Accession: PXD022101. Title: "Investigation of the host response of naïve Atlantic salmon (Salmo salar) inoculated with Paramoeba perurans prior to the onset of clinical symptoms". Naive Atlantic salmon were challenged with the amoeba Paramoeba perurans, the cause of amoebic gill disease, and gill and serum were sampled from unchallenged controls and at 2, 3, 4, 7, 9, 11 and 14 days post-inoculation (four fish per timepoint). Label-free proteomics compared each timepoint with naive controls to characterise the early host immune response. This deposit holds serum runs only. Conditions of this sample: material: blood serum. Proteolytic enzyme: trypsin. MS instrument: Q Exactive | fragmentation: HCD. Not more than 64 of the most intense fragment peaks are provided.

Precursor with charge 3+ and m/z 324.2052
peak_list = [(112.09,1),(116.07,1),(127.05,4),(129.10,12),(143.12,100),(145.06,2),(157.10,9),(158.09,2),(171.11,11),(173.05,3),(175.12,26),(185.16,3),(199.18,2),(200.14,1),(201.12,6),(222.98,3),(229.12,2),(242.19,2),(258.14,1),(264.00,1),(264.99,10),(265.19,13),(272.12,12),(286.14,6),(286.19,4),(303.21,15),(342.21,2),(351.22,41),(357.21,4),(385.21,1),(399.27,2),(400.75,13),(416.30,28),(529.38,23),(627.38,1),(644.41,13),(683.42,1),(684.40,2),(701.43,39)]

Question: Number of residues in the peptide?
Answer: Residues: 9.

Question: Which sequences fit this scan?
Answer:
1) GLVGDIIKR [0.99]

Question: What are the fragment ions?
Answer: 112.09: immonium R-NH3; 129.10: int VG-CO; 143.12: a2; 145.06: int GD-CO; 157.10: int VG; 158.09: y1-NH3; 171.11: b2; 173.05: int GD; 175.12: y1; 200.14: y3-NH3++; 201.12: int DI-CO; 229.12: int DI; 242.19: a3; 265.19: y4++; 272.12: int VGD; 286.14: int GDI; 286.19: y2-NH3; 303.21: y2; 342.21: y6-H2O++; 351.22: y6++; 385.21: int LVGD; 399.27: y3-NH3; 400.75: y7++; 416.30: y3; 529.38: y4; 627.38: y5-NH3; 644.41: y5; 683.42: y6-H2O; 684.40: y6-NH3; 701.43: y6

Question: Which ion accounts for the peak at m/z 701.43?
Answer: At m/z 701.43: y6, corresponding to the last 6 residues (GDIIKR), charge 1+.

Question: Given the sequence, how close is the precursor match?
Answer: Theory gives m/z 324.2063; the error is then -3.4 ppm.

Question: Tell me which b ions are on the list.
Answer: b2.